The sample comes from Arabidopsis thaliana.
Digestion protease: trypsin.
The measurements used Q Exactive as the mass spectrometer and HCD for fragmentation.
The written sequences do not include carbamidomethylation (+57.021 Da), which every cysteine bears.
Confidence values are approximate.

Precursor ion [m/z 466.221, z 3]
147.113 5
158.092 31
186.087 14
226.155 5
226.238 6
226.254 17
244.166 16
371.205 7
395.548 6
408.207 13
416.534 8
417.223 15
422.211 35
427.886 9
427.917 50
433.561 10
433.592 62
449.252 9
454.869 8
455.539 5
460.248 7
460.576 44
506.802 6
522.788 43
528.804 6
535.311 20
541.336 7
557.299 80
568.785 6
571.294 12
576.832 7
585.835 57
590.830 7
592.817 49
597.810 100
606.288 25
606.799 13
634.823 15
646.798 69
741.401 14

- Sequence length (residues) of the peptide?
  11 residues in total.

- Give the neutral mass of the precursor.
  By the relation M = (m/z − 1.00728) × 3, M is 1395.641 Da.

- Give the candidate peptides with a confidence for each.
  NAS(ph)FRPNIQNR, near certain

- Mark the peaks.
  158.092 [a2]; 186.087 [b2]; 371.205 [y6 2+]; 417.223 [y3]; 433.561 [parent-H3PO4 3+]; 449.252 [y7 2+]; 522.788 [y8 2+]; 557.299 [y9-H3PO4 2+]; 592.817 [y10-H3PO4 2+]; 606.288 [y9 2+]; 741.401 [y6]